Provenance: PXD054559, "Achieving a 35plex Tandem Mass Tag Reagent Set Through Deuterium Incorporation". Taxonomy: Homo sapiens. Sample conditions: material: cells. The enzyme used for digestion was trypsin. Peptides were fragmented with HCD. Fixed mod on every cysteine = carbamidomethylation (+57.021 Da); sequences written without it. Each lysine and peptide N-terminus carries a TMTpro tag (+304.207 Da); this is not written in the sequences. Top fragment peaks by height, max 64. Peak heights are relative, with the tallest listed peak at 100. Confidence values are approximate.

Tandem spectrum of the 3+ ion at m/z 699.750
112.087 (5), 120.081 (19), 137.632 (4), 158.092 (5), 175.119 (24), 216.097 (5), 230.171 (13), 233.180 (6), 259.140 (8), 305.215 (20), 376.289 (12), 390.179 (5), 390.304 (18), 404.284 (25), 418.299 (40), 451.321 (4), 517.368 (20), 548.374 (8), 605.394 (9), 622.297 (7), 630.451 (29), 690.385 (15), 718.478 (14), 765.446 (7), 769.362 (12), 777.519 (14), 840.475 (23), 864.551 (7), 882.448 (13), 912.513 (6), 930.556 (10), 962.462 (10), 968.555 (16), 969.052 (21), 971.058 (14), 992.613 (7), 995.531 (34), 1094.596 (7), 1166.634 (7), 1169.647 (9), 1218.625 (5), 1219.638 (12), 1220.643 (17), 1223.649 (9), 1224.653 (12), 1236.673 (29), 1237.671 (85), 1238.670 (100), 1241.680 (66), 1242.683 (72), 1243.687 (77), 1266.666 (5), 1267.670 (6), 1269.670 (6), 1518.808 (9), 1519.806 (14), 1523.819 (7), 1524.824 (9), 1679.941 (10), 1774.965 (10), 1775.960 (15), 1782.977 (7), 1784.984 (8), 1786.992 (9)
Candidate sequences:
#1 LPSYFVRPDLGPK - near certain
PTMs: only the fixed ones
Elemental formula: C87[13C]14H159N19[15N]4O24
Theoretical neutral mass: 2096.2279 Da
Bonds covered: 8 of 12
Precursor neutral mass: 2096.228 Da
Annotated peaks: 418.299 b1, 840.475 y12++, 305.215 cleaved tag, 120.081 immonium F, 390.304 a1, 690.385 b9++, 718.478 y4, 930.556 y6, 1679.941 y12, 605.394 y3, 548.374 y2, 765.446 b4, 912.513 b5, 112.087 immonium R-NH3, 451.321 y1
Probable second peptide in the scan: VLIFSQMTR (2+, m/z 699.91): 175.119 y1, 517.368 b2, 622.297 y5, 630.451 b3, 769.362 y6, 777.519 b4, 864.551 b5, 882.448 y7, 992.613 b6, 995.531 y8